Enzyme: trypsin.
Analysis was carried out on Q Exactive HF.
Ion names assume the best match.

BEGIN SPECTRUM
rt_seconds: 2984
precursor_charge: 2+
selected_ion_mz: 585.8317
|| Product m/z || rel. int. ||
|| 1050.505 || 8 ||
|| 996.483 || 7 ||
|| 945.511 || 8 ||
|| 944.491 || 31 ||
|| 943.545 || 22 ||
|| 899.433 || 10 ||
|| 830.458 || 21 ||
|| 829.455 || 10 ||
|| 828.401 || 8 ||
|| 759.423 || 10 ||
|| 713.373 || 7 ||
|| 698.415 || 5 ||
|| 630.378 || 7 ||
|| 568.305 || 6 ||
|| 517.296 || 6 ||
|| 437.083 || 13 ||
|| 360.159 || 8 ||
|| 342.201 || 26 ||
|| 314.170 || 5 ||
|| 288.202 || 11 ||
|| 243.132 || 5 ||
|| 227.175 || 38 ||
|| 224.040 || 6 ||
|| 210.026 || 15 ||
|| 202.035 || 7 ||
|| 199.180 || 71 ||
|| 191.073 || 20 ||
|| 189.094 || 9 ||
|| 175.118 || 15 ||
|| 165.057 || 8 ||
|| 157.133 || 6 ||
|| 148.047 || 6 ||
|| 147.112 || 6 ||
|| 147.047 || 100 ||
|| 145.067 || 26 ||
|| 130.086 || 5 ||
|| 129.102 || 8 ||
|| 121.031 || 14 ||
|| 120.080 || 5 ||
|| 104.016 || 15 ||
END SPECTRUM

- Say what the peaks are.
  [(175.118, "y1"), (288.202, "y2"), (698.415, "y6"), (829.455, "y7"), (944.491, "y8"), (227.175, "b2"), (342.201, "b3"), (199.180, "a2"), (314.170, "internal-AEL"), (360.159, "internal-LDM")]

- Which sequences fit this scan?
  LLDMIPAELR
Est. probability: 0.99

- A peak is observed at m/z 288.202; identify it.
  Identity of m/z 288.202: y2 - the last 2 residues (LR), charge 1+.

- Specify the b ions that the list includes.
  b2 and b3.